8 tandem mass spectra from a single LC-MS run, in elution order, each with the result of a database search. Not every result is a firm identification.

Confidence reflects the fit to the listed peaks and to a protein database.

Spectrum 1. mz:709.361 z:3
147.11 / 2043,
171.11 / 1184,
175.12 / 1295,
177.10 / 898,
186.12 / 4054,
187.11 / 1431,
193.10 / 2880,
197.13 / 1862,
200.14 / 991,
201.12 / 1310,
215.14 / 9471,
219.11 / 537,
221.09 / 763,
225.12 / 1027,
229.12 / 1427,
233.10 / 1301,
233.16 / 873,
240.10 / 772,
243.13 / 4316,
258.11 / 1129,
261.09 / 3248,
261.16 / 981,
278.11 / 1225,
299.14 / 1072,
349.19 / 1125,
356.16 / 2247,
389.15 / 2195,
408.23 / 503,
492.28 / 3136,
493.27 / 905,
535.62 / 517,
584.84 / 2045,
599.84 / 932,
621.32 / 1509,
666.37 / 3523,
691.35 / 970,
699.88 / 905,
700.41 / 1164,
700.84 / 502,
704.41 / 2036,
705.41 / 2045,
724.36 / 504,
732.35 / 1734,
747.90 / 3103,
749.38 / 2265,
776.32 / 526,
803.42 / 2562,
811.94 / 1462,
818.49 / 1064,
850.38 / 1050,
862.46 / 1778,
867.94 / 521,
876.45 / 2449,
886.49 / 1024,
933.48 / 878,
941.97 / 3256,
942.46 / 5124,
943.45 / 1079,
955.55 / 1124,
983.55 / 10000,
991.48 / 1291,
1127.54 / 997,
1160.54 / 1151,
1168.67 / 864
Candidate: EIMEQYYGKPGEAAVQAIK picked at isotope +1
Confidence in the match: very high, 99%
Assigned peaks:
147.11 / 2043 <y1>,
171.11 / 1184 <int AV>,
175.12 / 1295 <unassigned>,
177.10 / 898 <unassigned>,
186.12 / 4054 <int GK>,
187.11 / 1431 <unassigned>,
193.10 / 2880 <int YG-CO>,
197.13 / 1862 <unassigned>,
200.14 / 991 <unassigned>,
201.12 / 1310 <unassigned>,
215.14 / 9471 <a2>,
219.11 / 537 <unassigned>,
221.09 / 763 <int YG>,
225.12 / 1027 <b2-H2O>,
229.12 / 1427 <unassigned>,
233.10 / 1301 <int ME-CO>,
233.16 / 873 <unassigned>,
240.10 / 772 <int EQ-H2O>,
243.13 / 4316 <b2>,
258.11 / 1129 <int EQ>,
261.09 / 3248 <int ME>,
261.16 / 981 <unassigned>,
278.11 / 1225 <unassigned>,
299.14 / 1072 <unassigned>,
349.19 / 1125 <int YGK>,
356.16 / 2247 <b3-H2O>,
389.15 / 2195 <int MEQ>,
408.23 / 503 <unassigned>,
492.28 / 3136 <y10²⁺>,
493.27 / 905 <unassigned>,
535.62 / 517 <unassigned>,
584.84 / 2045 <y12²⁺>,
599.84 / 932 <unassigned>,
621.32 / 1509 <unassigned>,
666.37 / 3523 <y13²⁺>,
691.35 / 970 <unassigned>,
699.88 / 905 <unassigned>,
700.41 / 1164 <unassigned>,
700.84 / 502 <unassigned>,
704.41 / 2036 <unassigned>,
705.41 / 2045 <unassigned>,
724.36 / 504 <unassigned>,
732.35 / 1734 <unassigned>,
747.90 / 3103 <y14²⁺>,
749.38 / 2265 <unassigned>,
776.32 / 526 <b6-H2O>,
803.42 / 2562 <y15-NH3²⁺>,
811.94 / 1462 <y15²⁺>,
818.49 / 1064 <unassigned>,
850.38 / 1050 <unassigned>,
862.46 / 1778 <unassigned>,
867.94 / 521 <y16-NH3²⁺>,
876.45 / 2449 <y16²⁺>,
886.49 / 1024 <unassigned>,
933.48 / 878 <unassigned>,
941.97 / 3256 <y17²⁺>,
942.46 / 5124 <unassigned>,
943.45 / 1079 <unassigned>,
955.55 / 1124 <unassigned>,
983.55 / 10000 <y10>,
991.48 / 1291 <unassigned>,
1127.54 / 997 <unassigned>,
1160.54 / 1151 <unassigned>,
1168.67 / 864 <y12>

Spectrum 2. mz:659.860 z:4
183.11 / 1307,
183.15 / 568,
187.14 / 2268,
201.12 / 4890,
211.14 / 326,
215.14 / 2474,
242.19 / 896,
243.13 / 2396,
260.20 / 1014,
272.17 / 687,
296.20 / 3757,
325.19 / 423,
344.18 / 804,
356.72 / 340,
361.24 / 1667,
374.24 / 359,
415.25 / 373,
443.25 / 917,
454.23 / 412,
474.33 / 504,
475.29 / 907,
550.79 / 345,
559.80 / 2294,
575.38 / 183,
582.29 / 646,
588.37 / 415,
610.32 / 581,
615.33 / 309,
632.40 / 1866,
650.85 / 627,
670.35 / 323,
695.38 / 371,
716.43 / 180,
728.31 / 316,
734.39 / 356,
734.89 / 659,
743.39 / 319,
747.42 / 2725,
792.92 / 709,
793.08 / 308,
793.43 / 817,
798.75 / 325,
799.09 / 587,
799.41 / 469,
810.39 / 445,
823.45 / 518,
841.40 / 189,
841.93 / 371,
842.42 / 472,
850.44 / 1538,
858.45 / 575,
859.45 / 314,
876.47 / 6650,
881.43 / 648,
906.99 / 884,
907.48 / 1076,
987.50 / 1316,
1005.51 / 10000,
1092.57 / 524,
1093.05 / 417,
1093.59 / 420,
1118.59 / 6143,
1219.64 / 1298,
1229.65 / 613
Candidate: IKPLNEQLDVQQHTFQQITNLK picked at isotope +1
Confidence in the match: high, 85%
Also possible: something else (very low, 15%)
Assigned peaks:
183.11 / 1307 <unassigned>,
183.15 / 568 <unassigned>,
187.14 / 2268 <unassigned>,
201.12 / 4890 <unassigned>,
211.14 / 326 <unassigned>,
215.14 / 2474 <unassigned>,
242.19 / 896 <b2>,
243.13 / 2396 <unassigned>,
260.20 / 1014 <y2>,
272.17 / 687 <unassigned>,
296.20 / 3757 <unassigned>,
325.19 / 423 <unassigned>,
344.18 / 804 <unassigned>,
356.72 / 340 <unassigned>,
361.24 / 1667 <unassigned>,
374.24 / 359 <y3>,
415.25 / 373 <unassigned>,
443.25 / 917 <unassigned>,
454.23 / 412 <unassigned>,
474.33 / 504 <unassigned>,
475.29 / 907 <y4>,
550.79 / 345 <unassigned>,
559.80 / 2294 <unassigned>,
575.38 / 183 <unassigned>,
582.29 / 646 <unassigned>,
588.37 / 415 <y5>,
610.32 / 581 <unassigned>,
615.33 / 309 <y10²⁺>,
632.40 / 1866 <unassigned>,
650.85 / 627 <unassigned>,
670.35 / 323 <y11-H2O²⁺>,
695.38 / 371 <b12-NH3²⁺>,
716.43 / 180 <y6>,
728.31 / 316 <unassigned>,
734.39 / 356 <y12-H2O²⁺>,
734.89 / 659 <y12-NH3²⁺>,
743.39 / 319 <y12²⁺>,
747.42 / 2725 <unassigned>,
792.92 / 709 <y13²⁺>,
793.08 / 308 <unassigned>,
793.43 / 817 <y13²⁺ 13C>,
798.75 / 325 <y20³⁺>,
799.09 / 587 <y20³⁺ 13C>,
799.41 / 469 <unassigned>,
810.39 / 445 <unassigned>,
823.45 / 518 <b7>,
841.40 / 189 <unassigned>,
841.93 / 371 <y14-NH3²⁺>,
842.42 / 472 <unassigned>,
850.44 / 1538 <y14²⁺>,
858.45 / 575 <unassigned>,
859.45 / 314 <unassigned>,
876.47 / 6650 <unassigned>,
881.43 / 648 <unassigned>,
906.99 / 884 <y15²⁺>,
907.48 / 1076 <y15²⁺ 13C>,
987.50 / 1316 <unassigned>,
1005.51 / 10000 <unassigned>,
1092.57 / 524 <y18²⁺>,
1093.05 / 417 <unassigned>,
1093.59 / 420 <unassigned>,
1118.59 / 6143 <unassigned>,
1219.64 / 1298 <unassigned>,
1229.65 / 613 <y10>

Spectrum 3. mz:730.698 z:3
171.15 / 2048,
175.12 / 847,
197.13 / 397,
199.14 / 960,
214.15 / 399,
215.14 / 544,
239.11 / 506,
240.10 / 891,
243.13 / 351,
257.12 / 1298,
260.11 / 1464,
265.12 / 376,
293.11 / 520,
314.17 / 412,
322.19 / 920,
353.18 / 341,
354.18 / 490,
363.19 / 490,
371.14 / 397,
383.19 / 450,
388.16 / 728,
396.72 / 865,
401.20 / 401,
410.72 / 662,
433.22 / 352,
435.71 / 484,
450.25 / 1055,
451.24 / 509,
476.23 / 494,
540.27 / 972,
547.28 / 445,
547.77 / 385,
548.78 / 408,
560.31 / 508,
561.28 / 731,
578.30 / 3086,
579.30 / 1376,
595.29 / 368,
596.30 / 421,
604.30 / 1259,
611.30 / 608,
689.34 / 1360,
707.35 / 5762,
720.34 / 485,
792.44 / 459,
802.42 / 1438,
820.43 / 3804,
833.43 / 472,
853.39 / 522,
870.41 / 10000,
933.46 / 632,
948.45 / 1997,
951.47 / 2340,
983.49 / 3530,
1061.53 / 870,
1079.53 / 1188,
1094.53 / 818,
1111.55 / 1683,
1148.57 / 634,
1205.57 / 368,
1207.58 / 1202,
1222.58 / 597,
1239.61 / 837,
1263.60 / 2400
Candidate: ELAHQQIMQQIYEQQFR
Confidence in the match: moderate, 75%
Also possible: something else (very low, 25%)
Assigned peaks:
171.15 / 2048 <unassigned>,
175.12 / 847 <y1>,
197.13 / 397 <unassigned>,
199.14 / 960 <unassigned>,
214.15 / 399 <unassigned>,
215.14 / 544 <a2>,
239.11 / 506 <unassigned>,
240.10 / 891 <unassigned>,
243.13 / 351 <b2>,
257.12 / 1298 <int QQ>,
260.11 / 1464 <int MQ>,
265.12 / 376 <int YE-CO>,
293.11 / 520 <int YE>,
314.17 / 412 <b3>,
322.19 / 920 <y2>,
353.18 / 341 <unassigned>,
354.18 / 490 <b6²⁺>,
363.19 / 490 <unassigned>,
371.14 / 397 <unassigned>,
383.19 / 450 <unassigned>,
388.16 / 728 <int MQQ>,
396.72 / 865 <unassigned>,
401.20 / 401 <unassigned>,
410.72 / 662 <b7²⁺>,
433.22 / 352 <b4-H2O>,
435.71 / 484 <y6²⁺>,
450.25 / 1055 <y3>,
451.24 / 509 <unassigned>,
476.23 / 494 <b8²⁺>,
540.27 / 972 <b9²⁺>,
547.28 / 445 <y8-H2O²⁺>,
547.77 / 385 <unassigned>,
548.78 / 408 <unassigned>,
560.31 / 508 <unassigned>,
561.28 / 731 <b5-H2O>,
578.30 / 3086 <y4>,
579.30 / 1376 <unassigned>,
595.29 / 368 <b10-H2O²⁺>,
596.30 / 421 <unassigned>,
604.30 / 1259 <b10²⁺>,
611.30 / 608 <y9-H2O²⁺>,
689.34 / 1360 <b6-H2O>,
707.35 / 5762 <b6>,
720.34 / 485 <unassigned>,
792.44 / 459 <a7>,
802.42 / 1438 <b7-H2O>,
820.43 / 3804 <b7>,
833.43 / 472 <unassigned>,
853.39 / 522 <y6-NH3>,
870.41 / 10000 <y6>,
933.46 / 632 <b8-H2O>,
948.45 / 1997 <unassigned>,
951.47 / 2340 <b8>,
983.49 / 3530 <y7>,
1061.53 / 870 <b9-H2O>,
1079.53 / 1188 <b9>,
1094.53 / 818 <y8-NH3>,
1111.55 / 1683 <y8>,
1148.57 / 634 <unassigned>,
1205.57 / 368 <unassigned>,
1207.58 / 1202 <b10>,
1222.58 / 597 <y9-NH3>,
1239.61 / 837 <y9>,
1263.60 / 2400 <unassigned>

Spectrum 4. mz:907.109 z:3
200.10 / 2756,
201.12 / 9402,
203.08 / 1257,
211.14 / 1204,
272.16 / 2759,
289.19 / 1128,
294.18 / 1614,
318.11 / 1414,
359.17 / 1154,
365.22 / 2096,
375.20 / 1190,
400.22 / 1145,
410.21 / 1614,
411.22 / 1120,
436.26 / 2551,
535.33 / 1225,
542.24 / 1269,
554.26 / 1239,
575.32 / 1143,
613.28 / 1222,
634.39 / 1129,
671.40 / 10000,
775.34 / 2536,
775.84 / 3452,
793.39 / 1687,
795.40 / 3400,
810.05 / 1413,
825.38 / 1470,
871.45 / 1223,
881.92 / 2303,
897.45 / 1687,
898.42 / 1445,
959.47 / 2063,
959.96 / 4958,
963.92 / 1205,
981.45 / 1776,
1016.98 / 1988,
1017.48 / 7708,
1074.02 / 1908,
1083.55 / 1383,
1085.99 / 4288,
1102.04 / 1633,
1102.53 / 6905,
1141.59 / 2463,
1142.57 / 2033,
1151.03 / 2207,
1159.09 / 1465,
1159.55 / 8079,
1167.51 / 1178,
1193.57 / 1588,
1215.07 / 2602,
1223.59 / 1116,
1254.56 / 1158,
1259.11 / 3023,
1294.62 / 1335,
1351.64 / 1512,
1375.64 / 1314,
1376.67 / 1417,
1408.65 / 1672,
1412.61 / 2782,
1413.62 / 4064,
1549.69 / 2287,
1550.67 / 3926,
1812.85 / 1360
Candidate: SLAQN[+0.9840]GIDGVLVHGTSGEGMSMTVAER picked at isotope +2
Confidence in the match: high, 85%
Also possible: SLAQNGIDGVLVHGTSGEGMSMTVAER picked at isotope +3 (very low, 5%)
Deamidation and a 13C precursor both add about 1 Da.
Assigned peaks, assuming the first:
200.10 / 2756 <unassigned>,
201.12 / 9402 <b2>,
203.08 / 1257 <unassigned>,
211.14 / 1204 <unassigned>,
272.16 / 2759 <b3>,
289.19 / 1128 <unassigned>,
294.18 / 1614 <unassigned>,
318.11 / 1414 <int EGM>,
359.17 / 1154 <unassigned>,
365.22 / 2096 <unassigned>,
375.20 / 1190 <y3>,
400.22 / 1145 <b4>,
410.21 / 1614 <unassigned>,
411.22 / 1120 <unassigned>,
436.26 / 2551 <unassigned>,
535.33 / 1225 <unassigned>,
542.24 / 1269 <unassigned>,
554.26 / 1239 <b6-H2O>,
575.32 / 1143 <y5>,
613.28 / 1222 <unassigned>,
634.39 / 1129 <unassigned>,
671.40 / 10000 <unassigned>,
775.34 / 2536 <y15²⁺>,
775.84 / 3452 <y15²⁺ 13C>,
793.39 / 1687 <y7>,
795.40 / 3400 <b17-H2O²⁺>,
810.05 / 1413 <unassigned>,
825.38 / 1470 <unassigned>,
871.45 / 1223 <unassigned>,
881.92 / 2303 <unassigned>,
897.45 / 1687 <b19²⁺>,
898.42 / 1445 <unassigned>,
959.47 / 2063 <y19²⁺>,
959.96 / 4958 <y19²⁺ 13C>,
963.92 / 1205 <unassigned>,
981.45 / 1776 <y9>,
1016.98 / 1988 <y20²⁺>,
1017.48 / 7708 <y20²⁺ 13C>,
1074.02 / 1908 <unassigned>,
1083.55 / 1383 <unassigned>,
1085.99 / 4288 <unassigned>,
1102.04 / 1633 <y22²⁺>,
1102.53 / 6905 <unassigned>,
1141.59 / 2463 <unassigned>,
1142.57 / 2033 <unassigned>,
1151.03 / 2207 <y23-NH3²⁺>,
1159.09 / 1465 <unassigned>,
1159.55 / 8079 <y23²⁺>,
1167.51 / 1178 <y11>,
1193.57 / 1588 <unassigned>,
1215.07 / 2602 <y24-NH3²⁺>,
1223.59 / 1116 <y24²⁺>,
1254.56 / 1158 <y12>,
1259.11 / 3023 <y25²⁺>,
1294.62 / 1335 <unassigned>,
1351.64 / 1512 <unassigned>,
1375.64 / 1314 <unassigned>,
1376.67 / 1417 <unassigned>,
1408.65 / 1672 <unassigned>,
1412.61 / 2782 <y14>,
1413.62 / 4064 <y14 13C>,
1549.69 / 2287 <y15>,
1550.67 / 3926 <unassigned>,
1812.85 / 1360 <unassigned>

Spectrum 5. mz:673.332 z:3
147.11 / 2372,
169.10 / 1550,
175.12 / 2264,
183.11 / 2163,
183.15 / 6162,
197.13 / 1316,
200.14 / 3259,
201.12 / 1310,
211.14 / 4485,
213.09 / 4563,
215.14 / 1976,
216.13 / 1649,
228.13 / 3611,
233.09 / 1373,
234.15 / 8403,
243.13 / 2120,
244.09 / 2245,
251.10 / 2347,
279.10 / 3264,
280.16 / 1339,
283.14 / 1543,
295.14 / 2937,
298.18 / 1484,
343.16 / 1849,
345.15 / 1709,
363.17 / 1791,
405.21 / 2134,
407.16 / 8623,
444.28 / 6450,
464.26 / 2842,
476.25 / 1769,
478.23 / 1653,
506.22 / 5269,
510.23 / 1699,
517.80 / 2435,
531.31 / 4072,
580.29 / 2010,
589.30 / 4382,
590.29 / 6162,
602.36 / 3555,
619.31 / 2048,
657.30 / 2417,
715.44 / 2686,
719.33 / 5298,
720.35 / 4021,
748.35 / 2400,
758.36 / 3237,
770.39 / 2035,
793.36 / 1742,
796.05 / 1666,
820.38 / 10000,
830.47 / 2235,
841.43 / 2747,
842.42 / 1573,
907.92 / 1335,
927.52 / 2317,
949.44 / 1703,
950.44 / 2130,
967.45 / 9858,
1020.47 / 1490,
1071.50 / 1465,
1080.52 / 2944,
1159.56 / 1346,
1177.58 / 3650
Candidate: FSQFFIAPLFTENATER
Confidence in the match: high, 90%
Assigned peaks:
147.11 / 2372 <unassigned>,
169.10 / 1550 <unassigned>,
175.12 / 2264 <y1>,
183.11 / 2163 <unassigned>,
183.15 / 6162 <unassigned>,
197.13 / 1316 <unassigned>,
200.14 / 3259 <unassigned>,
201.12 / 1310 <unassigned>,
211.14 / 4485 <unassigned>,
213.09 / 4563 <unassigned>,
215.14 / 1976 <unassigned>,
216.13 / 1649 <unassigned>,
228.13 / 3611 <unassigned>,
233.09 / 1373 <unassigned>,
234.15 / 8403 <unassigned>,
243.13 / 2120 <unassigned>,
244.09 / 2245 <unassigned>,
251.10 / 2347 <unassigned>,
279.10 / 3264 <unassigned>,
280.16 / 1339 <unassigned>,
283.14 / 1543 <unassigned>,
295.14 / 2937 <unassigned>,
298.18 / 1484 <unassigned>,
343.16 / 1849 <unassigned>,
345.15 / 1709 <b3-H2O>,
363.17 / 1791 <b3>,
405.21 / 2134 <y3>,
407.16 / 8623 <unassigned>,
444.28 / 6450 <unassigned>,
464.26 / 2842 <unassigned>,
476.25 / 1769 <y4>,
478.23 / 1653 <unassigned>,
506.22 / 5269 <unassigned>,
510.23 / 1699 <b4>,
517.80 / 2435 <unassigned>,
531.31 / 4072 <unassigned>,
580.29 / 2010 <y10-H2O²⁺>,
589.30 / 4382 <y10²⁺>,
590.29 / 6162 <y5>,
602.36 / 3555 <unassigned>,
619.31 / 2048 <unassigned>,
657.30 / 2417 <b5>,
715.44 / 2686 <unassigned>,
719.33 / 5298 <y6>,
720.35 / 4021 <unassigned>,
748.35 / 2400 <unassigned>,
758.36 / 3237 <unassigned>,
770.39 / 2035 <b6>,
793.36 / 1742 <unassigned>,
796.05 / 1666 <unassigned>,
820.38 / 10000 <y7>,
830.47 / 2235 <unassigned>,
841.43 / 2747 <b7>,
842.42 / 1573 <unassigned>,
907.92 / 1335 <unassigned>,
927.52 / 2317 <unassigned>,
949.44 / 1703 <y8-H2O>,
950.44 / 2130 <unassigned>,
967.45 / 9858 <y8>,
1020.47 / 1490 <unassigned>,
1071.50 / 1465 <unassigned>,
1080.52 / 2944 <unassigned>,
1159.56 / 1346 <y10-H2O>,
1177.58 / 3650 <y10>

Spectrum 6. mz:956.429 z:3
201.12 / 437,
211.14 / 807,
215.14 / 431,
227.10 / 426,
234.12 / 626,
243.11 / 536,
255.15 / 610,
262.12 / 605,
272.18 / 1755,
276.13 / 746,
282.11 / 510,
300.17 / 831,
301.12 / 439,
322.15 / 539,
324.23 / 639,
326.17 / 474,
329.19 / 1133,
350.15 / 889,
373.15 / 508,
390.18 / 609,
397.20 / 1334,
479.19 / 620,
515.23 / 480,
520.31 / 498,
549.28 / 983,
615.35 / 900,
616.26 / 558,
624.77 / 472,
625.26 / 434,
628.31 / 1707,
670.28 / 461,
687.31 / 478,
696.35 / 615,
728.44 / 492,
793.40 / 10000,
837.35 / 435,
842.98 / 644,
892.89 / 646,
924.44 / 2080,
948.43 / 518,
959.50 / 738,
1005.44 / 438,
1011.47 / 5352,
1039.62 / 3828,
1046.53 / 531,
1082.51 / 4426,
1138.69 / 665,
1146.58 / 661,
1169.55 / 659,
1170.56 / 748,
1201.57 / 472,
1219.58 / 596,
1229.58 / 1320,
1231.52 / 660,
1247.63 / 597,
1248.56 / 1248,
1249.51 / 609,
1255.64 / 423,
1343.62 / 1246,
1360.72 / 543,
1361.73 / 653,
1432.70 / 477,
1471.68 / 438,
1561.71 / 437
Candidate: WLSNDAGGFGNEFQNFASMPFGYGPR picked at isotope +1
Confidence in the match: very high, 98%
Assigned peaks:
201.12 / 437 <int LS>,
211.14 / 807 <unassigned>,
215.14 / 431 <unassigned>,
227.10 / 426 <unassigned>,
234.12 / 626 <int NF-CO>,
243.11 / 536 <int QN>,
255.15 / 610 <y2-NH3>,
262.12 / 605 <int NF>,
272.18 / 1755 <y2>,
276.13 / 746 <int FQ>,
282.11 / 510 <unassigned>,
300.17 / 831 <b2>,
301.12 / 439 <int NDA>,
322.15 / 539 <unassigned>,
324.23 / 639 <unassigned>,
326.17 / 474 <unassigned>,
329.19 / 1133 <y3>,
350.15 / 889 <unassigned>,
373.15 / 508 <unassigned>,
390.18 / 609 <int FQN>,
397.20 / 1334 <y7²⁺>,
479.19 / 620 <unassigned>,
515.23 / 480 <unassigned>,
520.31 / 498 <unassigned>,
549.28 / 983 <y5>,
615.35 / 900 <unassigned>,
616.26 / 558 <unassigned>,
624.77 / 472 <unassigned>,
625.26 / 434 <unassigned>,
628.31 / 1707 <unassigned>,
670.28 / 461 <b6-NH3>,
687.31 / 478 <b6>,
696.35 / 615 <y6>,
728.44 / 492 <unassigned>,
793.40 / 10000 <y7>,
837.35 / 435 <unassigned>,
842.98 / 644 <unassigned>,
892.89 / 646 <unassigned>,
924.44 / 2080 <y8>,
948.43 / 518 <b9>,
959.50 / 738 <unassigned>,
1005.44 / 438 <b10>,
1011.47 / 5352 <y9>,
1039.62 / 3828 <unassigned>,
1046.53 / 531 <unassigned>,
1082.51 / 4426 <y10>,
1138.69 / 665 <unassigned>,
1146.58 / 661 <unassigned>,
1169.55 / 659 <unassigned>,
1170.56 / 748 <unassigned>,
1201.57 / 472 <unassigned>,
1219.58 / 596 <unassigned>,
1229.58 / 1320 <y11>,
1231.52 / 660 <b12-NH3>,
1247.63 / 597 <unassigned>,
1248.56 / 1248 <unassigned>,
1249.51 / 609 <unassigned>,
1255.64 / 423 <unassigned>,
1343.62 / 1246 <y12>,
1360.72 / 543 <unassigned>,
1361.73 / 653 <unassigned>,
1432.70 / 477 <unassigned>,
1471.68 / 438 <y13>,
1561.71 / 437 <unassigned>

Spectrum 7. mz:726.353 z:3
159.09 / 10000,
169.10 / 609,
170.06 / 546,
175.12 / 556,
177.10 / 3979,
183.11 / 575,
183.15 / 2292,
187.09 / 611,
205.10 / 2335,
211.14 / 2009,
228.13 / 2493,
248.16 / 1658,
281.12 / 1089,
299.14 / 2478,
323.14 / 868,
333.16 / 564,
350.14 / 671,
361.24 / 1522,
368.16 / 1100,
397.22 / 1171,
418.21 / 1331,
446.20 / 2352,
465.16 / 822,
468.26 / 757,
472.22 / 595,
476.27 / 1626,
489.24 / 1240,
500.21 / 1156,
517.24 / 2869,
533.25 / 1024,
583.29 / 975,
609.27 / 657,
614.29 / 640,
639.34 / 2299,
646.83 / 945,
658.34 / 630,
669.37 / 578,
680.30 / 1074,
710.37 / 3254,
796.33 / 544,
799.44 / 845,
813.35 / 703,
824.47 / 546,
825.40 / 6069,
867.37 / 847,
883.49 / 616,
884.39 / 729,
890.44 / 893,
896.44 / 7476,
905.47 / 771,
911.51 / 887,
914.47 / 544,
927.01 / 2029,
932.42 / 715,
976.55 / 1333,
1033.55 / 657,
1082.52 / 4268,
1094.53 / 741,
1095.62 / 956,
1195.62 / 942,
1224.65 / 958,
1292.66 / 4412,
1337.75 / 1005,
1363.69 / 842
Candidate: GFYPSNFAPLWADAYDLTK picked at isotope +1
Confidence in the match: very high, 99%
Assigned peaks:
159.09 / 10000 <imm. W>,
169.10 / 609 <int AP>,
170.06 / 546 <unassigned>,
175.12 / 556 <unassigned>,
177.10 / 3979 <a2>,
183.11 / 575 <unassigned>,
183.15 / 2292 <int PL-CO>,
187.09 / 611 <b2-H2O>,
205.10 / 2335 <b2>,
211.14 / 2009 <int PL>,
228.13 / 2493 <unassigned>,
248.16 / 1658 <y2>,
281.12 / 1089 <int PSN-H2O>,
299.14 / 2478 <int PSN>,
323.14 / 868 <unassigned>,
333.16 / 564 <int NFA>,
350.14 / 671 <int DAY>,
361.24 / 1522 <y3>,
368.16 / 1100 <b3>,
397.22 / 1171 <int PLW>,
418.21 / 1331 <unassigned>,
446.20 / 2352 <int PSNF>,
465.16 / 822 <unassigned>,
468.26 / 757 <int APLW>,
472.22 / 595 <unassigned>,
476.27 / 1626 <y4>,
489.24 / 1240 <unassigned>,
500.21 / 1156 <unassigned>,
517.24 / 2869 <int PSNFA>,
533.25 / 1024 <y9-NH3²⁺>,
583.29 / 975 <int PLWAD>,
609.27 / 657 <unassigned>,
614.29 / 640 <int PSNFAP>,
639.34 / 2299 <y5>,
646.83 / 945 <y11²⁺>,
658.34 / 630 <unassigned>,
669.37 / 578 <unassigned>,
680.30 / 1074 <unassigned>,
710.37 / 3254 <y6>,
796.33 / 544 <b7-NH3>,
799.44 / 845 <unassigned>,
813.35 / 703 <b7>,
824.47 / 546 <unassigned>,
825.40 / 6069 <y7>,
867.37 / 847 <b8-NH3>,
883.49 / 616 <unassigned>,
884.39 / 729 <b8>,
890.44 / 893 <unassigned>,
896.44 / 7476 <y8>,
905.47 / 771 <unassigned>,
911.51 / 887 <unassigned>,
914.47 / 544 <unassigned>,
927.01 / 2029 <unassigned>,
932.42 / 715 <unassigned>,
976.55 / 1333 <unassigned>,
1033.55 / 657 <unassigned>,
1082.52 / 4268 <y9>,
1094.53 / 741 <b10>,
1095.62 / 956 <unassigned>,
1195.62 / 942 <unassigned>,
1224.65 / 958 <unassigned>,
1292.66 / 4412 <y11>,
1337.75 / 1005 <unassigned>,
1363.69 / 842 <y12>

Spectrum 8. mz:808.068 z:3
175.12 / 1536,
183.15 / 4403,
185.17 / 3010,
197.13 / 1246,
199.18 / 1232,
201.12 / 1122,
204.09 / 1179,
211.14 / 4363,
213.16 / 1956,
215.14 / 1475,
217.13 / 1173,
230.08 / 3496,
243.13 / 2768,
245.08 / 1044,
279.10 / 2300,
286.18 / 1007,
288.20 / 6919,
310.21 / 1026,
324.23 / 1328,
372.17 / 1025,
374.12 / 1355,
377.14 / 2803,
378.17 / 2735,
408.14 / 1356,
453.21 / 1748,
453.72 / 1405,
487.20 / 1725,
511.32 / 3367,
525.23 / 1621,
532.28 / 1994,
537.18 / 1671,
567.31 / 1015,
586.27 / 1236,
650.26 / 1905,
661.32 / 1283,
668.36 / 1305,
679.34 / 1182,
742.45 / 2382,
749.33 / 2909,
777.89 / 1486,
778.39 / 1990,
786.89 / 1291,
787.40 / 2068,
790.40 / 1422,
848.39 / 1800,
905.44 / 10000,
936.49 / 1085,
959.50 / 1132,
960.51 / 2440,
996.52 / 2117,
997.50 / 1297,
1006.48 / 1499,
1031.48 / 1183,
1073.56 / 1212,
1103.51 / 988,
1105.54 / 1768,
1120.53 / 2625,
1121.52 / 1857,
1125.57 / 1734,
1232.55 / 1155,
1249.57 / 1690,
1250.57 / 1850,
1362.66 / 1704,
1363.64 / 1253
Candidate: YDEELVVPIIENTPFEEDLR picked at isotope +2
Confidence in the match: very high, 99%
Assigned peaks:
175.12 / 1536 <y1>,
183.15 / 4403 <unassigned>,
185.17 / 3010 <unassigned>,
197.13 / 1246 <unassigned>,
199.18 / 1232 <unassigned>,
201.12 / 1122 <unassigned>,
204.09 / 1179 <unassigned>,
211.14 / 4363 <unassigned>,
213.16 / 1956 <unassigned>,
215.14 / 1475 <unassigned>,
217.13 / 1173 <unassigned>,
230.08 / 3496 <unassigned>,
243.13 / 2768 <unassigned>,
245.08 / 1044 <unassigned>,
279.10 / 2300 <b2>,
286.18 / 1007 <unassigned>,
288.20 / 6919 <y2>,
310.21 / 1026 <int VPI>,
324.23 / 1328 <int PII>,
372.17 / 1025 <int EEL>,
374.12 / 1355 <int DEE>,
377.14 / 2803 <unassigned>,
378.17 / 2735 <unassigned>,
408.14 / 1356 <b3>,
453.21 / 1748 <unassigned>,
453.72 / 1405 <unassigned>,
487.20 / 1725 <int DEEL>,
511.32 / 3367 <unassigned>,
525.23 / 1621 <unassigned>,
532.28 / 1994 <y4>,
537.18 / 1671 <b4>,
567.31 / 1015 <unassigned>,
586.27 / 1236 <unassigned>,
650.26 / 1905 <b5>,
661.32 / 1283 <y5>,
668.36 / 1305 <int PIIENT>,
679.34 / 1182 <unassigned>,
742.45 / 2382 <unassigned>,
749.33 / 2909 <b6>,
777.89 / 1486 <y13-H2O²⁺>,
778.39 / 1990 <y13-NH3²⁺>,
786.89 / 1291 <y13²⁺>,
787.40 / 2068 <y13²⁺ 13C>,
790.40 / 1422 <unassigned>,
848.39 / 1800 <b7>,
905.44 / 10000 <y7>,
936.49 / 1085 <unassigned>,
959.50 / 1132 <unassigned>,
960.51 / 2440 <unassigned>,
996.52 / 2117 <unassigned>,
997.50 / 1297 <unassigned>,
1006.48 / 1499 <y8>,
1031.48 / 1183 <unassigned>,
1073.56 / 1212 <unassigned>,
1103.51 / 988 <y9-NH3>,
1105.54 / 1768 <unassigned>,
1120.53 / 2625 <y9>,
1121.52 / 1857 <unassigned>,
1125.57 / 1734 <unassigned>,
1232.55 / 1155 <y10-NH3>,
1249.57 / 1690 <y10>,
1250.57 / 1850 <y10 13C>,
1362.66 / 1704 <y11>,
1363.64 / 1253 <unassigned>

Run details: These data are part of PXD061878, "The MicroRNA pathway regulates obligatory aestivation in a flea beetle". The material is from Psylliodes chrysocephalus. Sample details: material: whole body, adult females (pool of 4). Cleaved with trypsin. For these measurements the instrument was Q Exactive and fragmentation was done by HCD.